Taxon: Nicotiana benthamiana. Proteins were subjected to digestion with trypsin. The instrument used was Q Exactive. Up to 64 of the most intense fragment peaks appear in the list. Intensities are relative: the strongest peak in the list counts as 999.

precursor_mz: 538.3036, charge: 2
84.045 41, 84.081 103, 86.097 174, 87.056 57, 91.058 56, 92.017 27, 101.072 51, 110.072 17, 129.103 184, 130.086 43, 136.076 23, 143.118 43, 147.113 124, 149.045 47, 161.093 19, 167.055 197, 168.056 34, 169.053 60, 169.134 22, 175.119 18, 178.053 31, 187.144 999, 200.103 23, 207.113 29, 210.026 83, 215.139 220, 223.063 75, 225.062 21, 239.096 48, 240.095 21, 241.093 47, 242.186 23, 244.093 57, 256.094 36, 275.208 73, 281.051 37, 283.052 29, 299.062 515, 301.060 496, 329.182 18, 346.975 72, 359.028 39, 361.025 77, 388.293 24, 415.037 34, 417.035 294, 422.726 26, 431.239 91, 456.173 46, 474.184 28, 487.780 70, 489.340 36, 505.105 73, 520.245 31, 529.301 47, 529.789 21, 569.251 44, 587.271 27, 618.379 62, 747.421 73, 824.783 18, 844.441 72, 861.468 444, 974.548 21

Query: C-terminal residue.
Lysine [K].

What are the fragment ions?
147.11: y1 +K | 275.21: y2 +K | 388.29: y3 +I | 489.34: y4 +T | 618.38: y5 +E | 747.42: y6 +E | 861.47: y7 +N | 431.24: y7++ | 974.55: y8 +L | 487.78: y8++ | 215.14: b2 +TL | 329.18: b3 +N | 587.27: b5 +EE | 129.10: y1-H2O | 130.09: y1-NH3 | 844.44: y7-NH3 | 422.73: y7-NH3++ | 187.14: a2 | 529.30: p-H2O++ | 529.79: p-NH3++ | 242.19: int(IK) | 244.09: int(NE) | 474.18: int(NEET) | 84.05: imm E-H2O | 84.08: imm K-NH3 | 86.10: imm L/I | 87.06: imm N

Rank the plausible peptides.
TLNEETIKK
Assignment confidence: 0.99
Close rivals: none